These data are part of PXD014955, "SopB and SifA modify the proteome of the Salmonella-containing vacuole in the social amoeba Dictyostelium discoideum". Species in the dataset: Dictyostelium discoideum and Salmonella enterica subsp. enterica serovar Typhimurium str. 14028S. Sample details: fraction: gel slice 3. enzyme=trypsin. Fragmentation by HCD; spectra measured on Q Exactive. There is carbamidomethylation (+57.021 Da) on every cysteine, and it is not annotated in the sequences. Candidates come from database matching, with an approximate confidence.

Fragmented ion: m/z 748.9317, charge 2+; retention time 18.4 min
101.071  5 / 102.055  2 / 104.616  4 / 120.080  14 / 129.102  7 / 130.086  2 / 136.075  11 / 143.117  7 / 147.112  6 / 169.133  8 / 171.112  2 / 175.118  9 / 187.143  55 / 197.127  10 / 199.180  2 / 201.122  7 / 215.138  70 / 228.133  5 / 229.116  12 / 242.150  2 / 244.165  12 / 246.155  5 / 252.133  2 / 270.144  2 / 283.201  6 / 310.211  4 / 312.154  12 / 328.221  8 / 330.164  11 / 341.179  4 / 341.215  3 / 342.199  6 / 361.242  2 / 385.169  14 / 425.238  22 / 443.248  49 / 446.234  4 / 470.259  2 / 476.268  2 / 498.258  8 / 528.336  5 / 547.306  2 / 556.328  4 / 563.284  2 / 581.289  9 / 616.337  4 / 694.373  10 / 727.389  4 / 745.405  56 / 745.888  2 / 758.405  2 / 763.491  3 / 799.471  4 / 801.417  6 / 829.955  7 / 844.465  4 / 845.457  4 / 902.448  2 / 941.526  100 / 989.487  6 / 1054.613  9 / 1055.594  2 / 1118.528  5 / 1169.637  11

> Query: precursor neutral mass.
1495.849 Da, i.e. (m/z − 1.00728) × 2.

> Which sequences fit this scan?
TLIDIPVPTADITK
Reliability: 99%
Lower-ranked matches: none

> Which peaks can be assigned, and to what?
129.102,y1-H2O
130.086,y1-NH3
147.112,y1
187.143,a2
197.127,b2-H2O
201.122,internal ID-CO
215.138,b2
229.116,internal ID
252.133,internal PTA-H2O
270.144,internal PTA
310.211,b3-H2O
312.154,internal DIT-H2O
328.221,b3
330.164,internal DIT
342.199,internal LID
361.242,y3
385.169,internal PTAD
425.238,b4-H2O
443.248,b4
476.268,y4
528.336,a5
547.306,y5
556.328,b5
581.289,internal PVPTAD
727.389,y7-H2O
745.405,y7
844.465,y8
941.526,y9
1054.613,y10
1169.637,y11

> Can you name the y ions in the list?
y1, y3, y4, y5, y7, y8, y9, y10 and y11.

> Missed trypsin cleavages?
No missed cleavages.

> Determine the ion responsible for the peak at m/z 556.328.
m/z 556.328 represents b5, namely the first 5 residues (TLIDI), charge 1+.